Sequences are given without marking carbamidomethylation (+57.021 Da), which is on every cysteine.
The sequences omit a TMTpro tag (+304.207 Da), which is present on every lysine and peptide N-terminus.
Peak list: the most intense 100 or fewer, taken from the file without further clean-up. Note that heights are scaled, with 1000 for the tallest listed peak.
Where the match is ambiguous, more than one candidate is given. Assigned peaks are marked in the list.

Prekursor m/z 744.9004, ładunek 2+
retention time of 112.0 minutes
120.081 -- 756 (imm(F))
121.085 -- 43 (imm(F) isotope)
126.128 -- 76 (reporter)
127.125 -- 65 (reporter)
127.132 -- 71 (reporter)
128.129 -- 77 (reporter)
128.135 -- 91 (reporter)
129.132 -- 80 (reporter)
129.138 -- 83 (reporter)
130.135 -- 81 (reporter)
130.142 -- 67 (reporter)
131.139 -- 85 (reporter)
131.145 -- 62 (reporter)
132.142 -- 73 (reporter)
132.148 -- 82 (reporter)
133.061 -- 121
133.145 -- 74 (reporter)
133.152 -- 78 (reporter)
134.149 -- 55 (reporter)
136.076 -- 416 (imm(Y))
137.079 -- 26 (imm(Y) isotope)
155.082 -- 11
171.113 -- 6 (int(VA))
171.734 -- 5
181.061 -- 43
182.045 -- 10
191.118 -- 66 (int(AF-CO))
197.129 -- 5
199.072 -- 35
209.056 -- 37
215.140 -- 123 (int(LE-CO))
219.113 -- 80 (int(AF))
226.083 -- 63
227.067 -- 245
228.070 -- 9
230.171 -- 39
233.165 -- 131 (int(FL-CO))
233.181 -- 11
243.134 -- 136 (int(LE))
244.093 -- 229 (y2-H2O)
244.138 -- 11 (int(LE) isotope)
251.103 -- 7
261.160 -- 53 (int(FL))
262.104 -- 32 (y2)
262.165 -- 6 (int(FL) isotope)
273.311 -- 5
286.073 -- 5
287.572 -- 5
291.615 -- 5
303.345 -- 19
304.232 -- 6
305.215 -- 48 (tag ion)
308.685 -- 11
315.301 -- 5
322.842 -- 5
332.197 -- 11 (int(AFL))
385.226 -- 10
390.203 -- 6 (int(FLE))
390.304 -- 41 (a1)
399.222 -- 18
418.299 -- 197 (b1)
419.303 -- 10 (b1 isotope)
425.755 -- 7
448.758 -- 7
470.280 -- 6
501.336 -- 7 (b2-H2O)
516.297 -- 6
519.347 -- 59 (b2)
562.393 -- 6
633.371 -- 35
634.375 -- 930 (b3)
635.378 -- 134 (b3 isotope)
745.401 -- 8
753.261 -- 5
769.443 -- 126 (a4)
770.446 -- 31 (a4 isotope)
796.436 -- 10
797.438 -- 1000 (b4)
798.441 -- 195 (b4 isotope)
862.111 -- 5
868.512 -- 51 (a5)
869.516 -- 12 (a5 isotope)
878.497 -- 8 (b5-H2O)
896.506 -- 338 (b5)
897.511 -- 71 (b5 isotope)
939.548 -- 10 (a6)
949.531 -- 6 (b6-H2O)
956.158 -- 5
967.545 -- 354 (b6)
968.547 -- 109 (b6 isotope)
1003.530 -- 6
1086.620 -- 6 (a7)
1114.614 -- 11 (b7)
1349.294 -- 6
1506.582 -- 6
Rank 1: LTDYVAFLEN [very strong, 99%]
Modified residues: only the fixed ones | Calculated monoisotopic mass: 1487.7833 Da | Precursor error: +2.0 ppm | Bonds covered: 8 of 9 | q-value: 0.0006 | Observed mass: 1487.786 Da

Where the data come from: Taxonomy: Rattus norvegicus. Experimental condition: material: whole brain. Digestion of the proteins employed trypsin. Instrument and fragmentation method: Orbitrap Fusion, HCD.